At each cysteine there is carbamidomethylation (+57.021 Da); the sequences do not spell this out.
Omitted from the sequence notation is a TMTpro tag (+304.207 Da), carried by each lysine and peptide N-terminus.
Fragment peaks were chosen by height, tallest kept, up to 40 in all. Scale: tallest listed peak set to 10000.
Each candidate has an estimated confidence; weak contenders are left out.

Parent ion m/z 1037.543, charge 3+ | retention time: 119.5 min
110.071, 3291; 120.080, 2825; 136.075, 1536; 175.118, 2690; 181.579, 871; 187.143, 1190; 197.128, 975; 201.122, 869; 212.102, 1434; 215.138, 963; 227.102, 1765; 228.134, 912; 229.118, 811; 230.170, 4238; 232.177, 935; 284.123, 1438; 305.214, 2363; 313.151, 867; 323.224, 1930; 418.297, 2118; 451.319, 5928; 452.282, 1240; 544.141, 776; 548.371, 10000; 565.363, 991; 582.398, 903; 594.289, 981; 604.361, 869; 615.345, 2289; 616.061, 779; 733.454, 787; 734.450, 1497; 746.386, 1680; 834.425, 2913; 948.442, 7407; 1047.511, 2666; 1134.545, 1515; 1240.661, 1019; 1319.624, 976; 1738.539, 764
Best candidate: FYMSDVSAGGATVFPEVGASVWPK (good, 90%)
Matched intensity: 58% | Cleavages seen: 10 of 23 | Source protein: Prolyl 4-hydroxylase subunit alpha-1 (P4ha1, Q60715) | Position in protein: 455-478 | Organism: Mus musculus | Measured neutral mass: 3109.607 Da | Peptide ends: one end was not made by the enzyme
Peak annotations:
120.080,imm F
136.075,imm Y
201.122,TV internal
227.102,PE internal
228.134,VGA internal
229.118,EV internal
305.214,intact tag
451.319,y1
452.282,b1
548.371,y2
615.345,b2
734.450,y3
746.386,b3
948.442,b5
1047.511,b6
1134.545,b7
1319.624,b10

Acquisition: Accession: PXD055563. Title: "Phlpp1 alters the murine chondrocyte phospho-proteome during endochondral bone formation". Origin (species): Mus musculus. For digestion, trypsin was used. Spectra from Orbitrap Fusion Lumos.